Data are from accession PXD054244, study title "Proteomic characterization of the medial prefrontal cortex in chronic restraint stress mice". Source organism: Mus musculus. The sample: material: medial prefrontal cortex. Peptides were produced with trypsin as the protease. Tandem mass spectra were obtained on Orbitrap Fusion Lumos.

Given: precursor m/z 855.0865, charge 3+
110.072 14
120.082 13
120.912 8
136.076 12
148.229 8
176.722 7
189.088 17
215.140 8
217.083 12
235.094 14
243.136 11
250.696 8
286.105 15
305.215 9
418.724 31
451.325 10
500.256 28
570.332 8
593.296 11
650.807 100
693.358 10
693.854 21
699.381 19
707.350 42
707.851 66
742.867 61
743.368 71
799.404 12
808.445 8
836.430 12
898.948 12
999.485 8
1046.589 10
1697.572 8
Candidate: (+304.21)-HGAEHYWDLALSESVLESTD (confident, 99%)
Formula: C107[13C]7H168N26[15N]2O39
Precursor mass error: +6.9 ppm
Explained intensity: 82%
Cleavages seen: 10 of 19
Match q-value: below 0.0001
Protein match: U4/U6 small nuclear ribonucleoprotein Prp3 (Prpf3, Q922U1)
Residues: 664-683
Organism: Mus musculus
Observed mass: 2562.238 Da
Order not shown by the fragments: H1-A3, S12-S18, T19-D20
Fragment annotation:
650.807  b(8)++
743.368  b(10)++ isotope
707.851  b(9)++ isotope
742.867  b(10)++
707.350  b(9)++
418.724  b(5)++
500.256  b(6)++
699.381  b(4)+
189.088  int ST
235.094  y(2)+
110.072  imm(H)
217.083  y(2)-H2O+
799.404  b(11)++
836.430  b(5)+
136.076  imm(Y)
593.296  b(7)++
243.136  int LE
305.215  intact tag
215.140  int LE-CO
570.332  b(3)+
999.485  b(6)+
808.445  a(5)+